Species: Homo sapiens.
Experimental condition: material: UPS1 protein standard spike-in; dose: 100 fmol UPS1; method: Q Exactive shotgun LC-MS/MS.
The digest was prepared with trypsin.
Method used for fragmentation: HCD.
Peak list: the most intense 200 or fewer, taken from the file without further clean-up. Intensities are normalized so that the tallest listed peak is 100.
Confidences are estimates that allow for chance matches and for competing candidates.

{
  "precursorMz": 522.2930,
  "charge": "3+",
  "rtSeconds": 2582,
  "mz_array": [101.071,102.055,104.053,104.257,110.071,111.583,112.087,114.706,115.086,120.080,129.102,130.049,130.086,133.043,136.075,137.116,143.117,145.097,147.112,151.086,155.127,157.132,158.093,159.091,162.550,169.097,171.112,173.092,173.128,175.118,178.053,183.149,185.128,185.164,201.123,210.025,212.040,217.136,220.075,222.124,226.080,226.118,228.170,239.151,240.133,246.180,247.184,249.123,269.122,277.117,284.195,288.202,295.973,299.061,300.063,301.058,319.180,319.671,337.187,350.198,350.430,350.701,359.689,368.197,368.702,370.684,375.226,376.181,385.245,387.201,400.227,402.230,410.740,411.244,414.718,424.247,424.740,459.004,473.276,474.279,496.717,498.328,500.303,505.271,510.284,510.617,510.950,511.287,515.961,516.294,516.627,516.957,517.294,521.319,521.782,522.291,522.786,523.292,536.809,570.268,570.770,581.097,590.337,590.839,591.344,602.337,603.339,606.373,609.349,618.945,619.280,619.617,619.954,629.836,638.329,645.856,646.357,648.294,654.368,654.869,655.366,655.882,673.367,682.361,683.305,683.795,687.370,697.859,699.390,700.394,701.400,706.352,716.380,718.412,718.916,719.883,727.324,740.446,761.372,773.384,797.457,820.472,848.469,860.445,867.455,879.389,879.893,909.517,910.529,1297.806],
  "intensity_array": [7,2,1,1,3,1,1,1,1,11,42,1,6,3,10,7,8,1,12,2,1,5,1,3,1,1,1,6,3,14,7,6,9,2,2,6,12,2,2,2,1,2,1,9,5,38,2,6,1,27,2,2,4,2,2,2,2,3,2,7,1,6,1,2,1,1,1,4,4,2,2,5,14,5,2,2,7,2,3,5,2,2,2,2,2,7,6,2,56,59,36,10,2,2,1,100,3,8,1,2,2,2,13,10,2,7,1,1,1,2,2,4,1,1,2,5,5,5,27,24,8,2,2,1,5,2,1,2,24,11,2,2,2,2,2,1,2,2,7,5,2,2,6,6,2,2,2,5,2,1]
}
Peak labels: 175.118 = y1, 288.202 = y2, 474.279 = y3, 602.337 = y4, 699.390 = y5, 350.198 = y5 2+, 909.517 = y7, 590.337 = y9 2+, 654.368 = y10 2+, 718.412 = y11 2+, 158.093 = y1-NH3, 682.361 = y5-NH3, 645.856 = y10-NH3 2+, 240.133 = b2-H2O, 638.329 = b5-H2O, 319.671 = b5-H2O 2+, 848.469 = b7-H2O, 424.740 = b7-H2O 2+, 687.370 = b11-NH3 2+, 102.055 = a1, 516.294 = precursor-H2O 3+, 522.291 = precursor 3+, 101.071 = Imm-Q, 112.087 = Imm-R-NH3, 159.091 = Imm-W, 350.701 = y5 2+ M+1, 516.627 = precursor-H2O 3+ M+1, 516.957 = precursor-H2O 3+ M+2, 517.294 = precursor-H2O 3+ M+3, 590.839 = y9 2+ M+1, 591.344 = y9 2+ M+2, 603.339 = y4 M+1, 646.357 = y10-NH3 2+ M+1, 654.869 = y10 2+ M+1, 655.366 = y10 2+ M+2, 700.394 = y5 M+1, 701.400 = y5 M+2, 718.916 = y11 2+ M+1
First choice: Q[Deamidated]KQNRPIPQWIR, probability 0.90; or QKQNRPIPQWIR via the M+1 peak, probability 0.10
Elemental formula: C70H113N23O18; Monoisotopic mass: 1563.8634 Da; Backbone bonds with an ion: 9 of 11; Precursor neutral mass: 1563.857 Da